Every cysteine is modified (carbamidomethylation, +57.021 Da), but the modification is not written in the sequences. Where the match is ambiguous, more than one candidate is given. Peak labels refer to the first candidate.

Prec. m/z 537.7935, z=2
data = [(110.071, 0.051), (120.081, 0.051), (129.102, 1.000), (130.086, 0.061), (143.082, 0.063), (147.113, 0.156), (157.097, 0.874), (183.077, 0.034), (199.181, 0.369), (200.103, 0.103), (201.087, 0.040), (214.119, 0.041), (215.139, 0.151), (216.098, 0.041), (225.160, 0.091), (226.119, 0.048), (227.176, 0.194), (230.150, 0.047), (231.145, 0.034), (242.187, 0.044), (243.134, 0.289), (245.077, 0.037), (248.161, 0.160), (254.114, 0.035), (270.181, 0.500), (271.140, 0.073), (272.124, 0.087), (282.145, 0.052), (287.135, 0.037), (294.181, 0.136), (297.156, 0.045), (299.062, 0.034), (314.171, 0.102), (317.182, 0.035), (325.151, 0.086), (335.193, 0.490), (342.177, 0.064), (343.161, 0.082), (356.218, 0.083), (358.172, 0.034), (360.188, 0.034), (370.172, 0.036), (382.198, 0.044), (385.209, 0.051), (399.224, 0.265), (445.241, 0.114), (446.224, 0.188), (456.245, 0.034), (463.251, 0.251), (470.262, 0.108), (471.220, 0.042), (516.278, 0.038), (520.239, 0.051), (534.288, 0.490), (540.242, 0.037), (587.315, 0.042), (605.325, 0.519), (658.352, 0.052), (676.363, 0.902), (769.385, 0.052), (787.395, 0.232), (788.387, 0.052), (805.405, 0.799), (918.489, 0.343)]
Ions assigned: {"147.113": "y1 +K", "248.161": "y2 +T", "335.193": "y3 +S", "463.251": "y4 +Q", "534.288": "y5 +A", "605.325": "y6 +A", "676.363": "y7 +A", "805.405": "y8 +E", "918.489": "y9 +L", "157.097": "b1 +[+43.0058]-L", "270.181": "b2 +L", "399.224": "b3 +E", "470.262": "b4 +A", "130.086": "y1-NH3", "230.150": "y2-H2O", "317.182": "y3-H2O", "445.241": "y4-H2O", "446.224": "y4-NH3", "516.278": "y5-H2O", "587.315": "y6-H2O", "658.352": "y7-H2O", "787.395": "y8-H2O", "129.102": "a1", "242.187": "a2", "143.082": "int(AA)", "183.077": "int(EA-H2O)", "200.103": "int(AQ)", "201.087": "int(EA)", "214.119": "int(AAA)", "215.139": "int(LE-CO)", "216.098": "int(QS)", "243.134": "int(LE)", "254.114": "int(EAA-H2O)", "271.140": "int(AAQ)", "272.124": "int(EAA)", "287.135": "int(AQS)", "314.171": "int(LEA)", "342.177": "int(AAAQ)", "343.161": "int(EAAA)", "358.172": "int(AAQS)", "385.209": "int(LEAA)"}
Peptide: [+43.0058]-LLEAAAQSTK
Probability correct: 0.99
Mods: carbamylation on the N-terminus
Mass error: +0.7 ppm
Matched intensity: 84%
Cleavages seen: 9 of 9
Protein match: Plectin (PLEC, Q15149)
Protein's organism: Homo sapiens
Residues the ladder does not order: none

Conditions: Species of origin: Homo sapiens. Sample conditions: clinical group: histologically normal; time: fetal; material: placenta; extract: basic reversed-phase peptide fractionation; method: basic reversed-phase fractionation, LTQ Orbitrap Elite; fraction: 10. The peptides come from proteins digested with trypsin. The fragments were produced by HCD.